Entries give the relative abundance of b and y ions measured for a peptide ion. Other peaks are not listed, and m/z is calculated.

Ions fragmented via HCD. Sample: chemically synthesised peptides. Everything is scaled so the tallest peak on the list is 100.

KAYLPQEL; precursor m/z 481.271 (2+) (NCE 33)
pic 132.1019 intensité 39 y1
pic 200.1394 intensité 5 b2
pic 261.1445 intensité 3 y2
pic 287.1734 intensité 3 b5(2+)
pic 363.2027 intensité 11 b3
pic 389.2031 intensité 3 y3
pic 476.2867 intensité 100 b4
pic 486.2558 intensité 22 y4
pic 573.3395 intensité 13 b5
pic 599.3399 intensité 2 y5
pic 701.3981 intensité 22 b6
pic 830.4407 intensité 13 b7

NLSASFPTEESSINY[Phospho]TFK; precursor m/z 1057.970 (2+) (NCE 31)
pic 147.1128 intensité 8 y1
pic 228.1343 intensité 55 b2
pic 315.1663 intensité 14 b3
pic 638.2585 intensité 11 y4
pic 748.3212 intensité 41 y12(2+)
pic 752.3015 intensité 26 y5
pic 821.8555 intensité 9 y13(2+)
pic 865.3856 intensité 8 y6
pic 1039.4496 intensité 36 y8
pic 1168.4922 intensité 13 y9
pic 1297.5348 intensité 9 y10
pic 1495.6353 intensité 100 y12
pic 1642.7036 intensité 9 y13

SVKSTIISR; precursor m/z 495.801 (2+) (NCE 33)
pic 175.1190 intensité 6 y1
pic 187.1077 intensité 7 b2
pic 262.1510 intensité 4 y2
pic 315.2027 intensité 2 b3
pic 375.2350 intensité 8 y3
pic 402.2347 intensité 4 b4
pic 402.7505 intensité 38 y7(2+)
pic 452.2847 intensité 3 y8(2+)
pic 488.3191 intensité 9 y4
pic 589.3668 intensité 27 y5
pic 676.3988 intensité 100 y6
pic 804.4938 intensité 48 y7

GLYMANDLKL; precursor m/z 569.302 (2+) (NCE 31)
pic 132.1019 intensité 9 y1
pic 171.1128 intensité 26 b2
pic 260.1969 intensité 41 y2
pic 334.1761 intensité 52 b3
pic 373.2809 intensité 22 y3
pic 402.7178 intensité 2 y7(2+)
pic 465.2166 intensité 3 b4
pic 484.2495 intensité 10 y8(2+)
pic 488.3079 intensité 8 y4
pic 536.2537 intensité 3 b5
pic 602.3508 intensité 21 y5
pic 673.3879 intensité 100 y6
pic 804.4284 intensité 81 y7
pic 878.4077 intensité 2 b8
pic 967.4918 intensité 57 y8

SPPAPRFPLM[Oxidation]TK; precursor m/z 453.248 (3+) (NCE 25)
pic 185.0921 intensité 10 b2
pic 503.2811 intensité 5 y8(2+)
pic 538.7997 intensité 3 y9(2+)
pic 587.3260 intensité 100 y10(2+)
pic 635.8525 intensité 2 y11(2+)

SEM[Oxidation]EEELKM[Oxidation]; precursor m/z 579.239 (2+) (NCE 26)
pic 166.0532 intensité 44 y1
pic 217.0819 intensité 41 b2
pic 294.1482 intensité 52 y2
pic 364.1173 intensité 19 b3
pic 407.2323 intensité 27 y3
pic 471.2014 intensité 100 y7(2+)
pic 493.1599 intensité 13 b4
pic 496.7157 intensité 2 b8(2+)
pic 535.7227 intensité 9 y8(2+)
pic 536.2748 intensité 23 y4
pic 622.2025 intensité 12 b5
pic 665.3174 intensité 31 y5
pic 751.2451 intensité 19 b6
pic 794.3600 intensité 51 y6
pic 864.3292 intensité 24 b7
pic 941.3954 intensité 60 y7
pic 992.4241 intensité 6 b8

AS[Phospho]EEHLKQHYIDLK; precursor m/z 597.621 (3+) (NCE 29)
pic 147.1128 intensité 18 y1
pic 260.1969 intensité 100 y2
pic 375.2238 intensité 3 y3
pic 394.7187 intensité 3 y6(2+)
pic 488.3079 intensité 4 y4
pic 522.7955 intensité 3 y8(2+)
pic 579.3375 intensité 5 y9(2+)
pic 647.8669 intensité 8 y10(2+)
pic 651.3712 intensité 8 y5
pic 712.3882 intensité 6 y11(2+)
pic 766.3325 intensité 1 b12(2+)
pic 776.9095 intensité 2 y12(2+)
pic 788.4301 intensité 5 y6
pic 916.4887 intensité 2 y7
pic 1044.5836 intensité 2 y8

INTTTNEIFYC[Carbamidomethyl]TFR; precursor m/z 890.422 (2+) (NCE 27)
pic 175.1190 intensité 6 y1
pic 228.1343 intensité 32 b2
pic 322.1874 intensité 6 y2
pic 329.1819 intensité 16 b3
pic 423.2350 intensité 10 y3
pic 430.2296 intensité 3 b4
pic 531.2773 intensité 2 b5
pic 583.2657 intensité 28 y4
pic 625.2872 intensité 1 y9(2+)
pic 645.3203 intensité 1 b6
pic 675.8110 intensité 1 y10(2+)
pic 746.3290 intensité 44 y5
pic 774.3629 intensité 10 b7
pic 776.8586 intensité 3 y12(2+)
pic 833.8801 intensité 1 y13(2+)
pic 887.4469 intensité 3 b8
pic 893.3975 intensité 100 y6
pic 1006.4815 intensité 61 y7
pic 1034.5153 intensité 2 b9
pic 1135.5240 intensité 33 y8
pic 1249.5670 intensité 56 y9
pic 1350.6147 intensité 56 y10
pic 1451.6624 intensité 34 y11
pic 1552.7101 intensité 31 y12
pic 1666.7529 intensité 3 y13

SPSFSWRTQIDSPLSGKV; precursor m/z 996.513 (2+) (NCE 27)
pic 185.0921 intensité 6 b2
pic 246.1812 intensité 19 y2
pic 272.1241 intensité 3 b3
pic 303.2027 intensité 28 y3
pic 390.2347 intensité 45 y4
pic 506.2245 intensité 5 b5
pic 600.3715 intensité 45 y6
pic 687.4036 intensité 97 y7
pic 696.8307 intensité 12 b12(2+)
pic 745.3572 intensité 14 b13(2+)
pic 787.4203 intensité 6 y14(2+)
pic 801.8992 intensité 10 b14(2+)
pic 802.4305 intensité 28 y8
pic 845.4152 intensité 12 b15(2+)
pic 848.4050 intensité 10 b7
pic 860.9545 intensité 9 y15(2+)
pic 904.4705 intensité 20 y16(2+)
pic 915.5146 intensité 9 y9
pic 937.9734 intensité 57 b17(2+)
pic 952.9969 intensité 9 y17(2+)
pic 1077.5112 intensité 12 b9
pic 1144.6208 intensité 6 y11
pic 1190.5953 intensité 25 b10
pic 1305.6222 intensité 100 b11
pic 1392.6543 intensité 47 b12
pic 1602.7911 intensité 27 b14
pic 1689.8231 intensité 14 b15
pic 1746.8446 intensité 8 b16